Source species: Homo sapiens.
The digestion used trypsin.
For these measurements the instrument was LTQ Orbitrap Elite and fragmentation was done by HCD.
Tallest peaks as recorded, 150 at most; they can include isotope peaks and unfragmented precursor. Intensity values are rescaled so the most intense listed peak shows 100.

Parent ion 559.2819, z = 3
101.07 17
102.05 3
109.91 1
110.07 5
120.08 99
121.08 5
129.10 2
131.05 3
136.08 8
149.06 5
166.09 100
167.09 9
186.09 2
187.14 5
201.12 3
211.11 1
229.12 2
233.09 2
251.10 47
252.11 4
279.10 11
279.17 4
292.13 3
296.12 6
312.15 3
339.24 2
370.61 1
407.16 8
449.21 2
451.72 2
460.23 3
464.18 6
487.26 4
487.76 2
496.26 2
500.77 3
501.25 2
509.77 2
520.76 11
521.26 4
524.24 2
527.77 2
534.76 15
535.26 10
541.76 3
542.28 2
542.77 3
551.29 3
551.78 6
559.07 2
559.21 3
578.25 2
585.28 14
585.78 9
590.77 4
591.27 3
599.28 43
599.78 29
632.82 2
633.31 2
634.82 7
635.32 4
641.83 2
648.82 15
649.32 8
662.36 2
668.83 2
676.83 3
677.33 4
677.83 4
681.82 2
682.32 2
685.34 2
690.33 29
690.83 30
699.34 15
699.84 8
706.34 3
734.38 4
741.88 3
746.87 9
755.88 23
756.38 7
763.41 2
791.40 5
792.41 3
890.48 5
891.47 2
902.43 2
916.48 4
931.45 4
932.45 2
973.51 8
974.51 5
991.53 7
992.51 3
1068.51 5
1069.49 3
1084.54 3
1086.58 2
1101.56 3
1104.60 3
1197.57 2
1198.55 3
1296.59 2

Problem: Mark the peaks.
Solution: 166.09 (y1 +F) | 279.17 (y2 +I) | 279.10 (b2 +DY) | 407.16 (b3 +Q) | 464.18 (b4 +G) | 931.45 (b8) | 1068.51 (b9 +H) | 534.76 (b9^2) | 1197.57 (b10 +E) | 599.28 (b10^2) | 648.82 (b11^2 +V) | 699.34 (b12^2 +T) | 755.88 (b13^2 +I) | 590.77 (b10-17^2) | 690.33 (b12-18^2) | 690.83 (b12-17^2) | 746.87 (b13-18^2) | 251.10 (a2) | 186.09 (int. QG) | 201.12 (int. VT) | 211.11 (int. EV-18) | 229.12 (int. EV) | 292.13 (int. YQ) | 339.24 (int. PLK) | 524.24 (int. KEHE) | 734.38 (int. PLKEHE) | 101.07 (imm. Q) | 102.05 (imm. E) | 110.07 (imm. H) | 120.08 (imm. F) | 136.08 (imm. Y) | 121.08 (imm. F+i) | 167.09 (y1+i) | 252.11 (a2+i) | 535.26 (b9^2+i) | 591.27 (b10-17^2+i) | 599.78 (b10^2+i) | 649.32 (b11^2+i) | 699.84 (b12^2+i) | 756.38 (b13^2+i) | 932.45 (b8+i)

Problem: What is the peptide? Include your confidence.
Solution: DYQGPLKEHEVTIF (0.99)

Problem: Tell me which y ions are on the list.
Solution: y1 and y2.

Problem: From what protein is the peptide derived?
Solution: ATP-citrate synthase (ACLY, P53396), residues 363 to 376.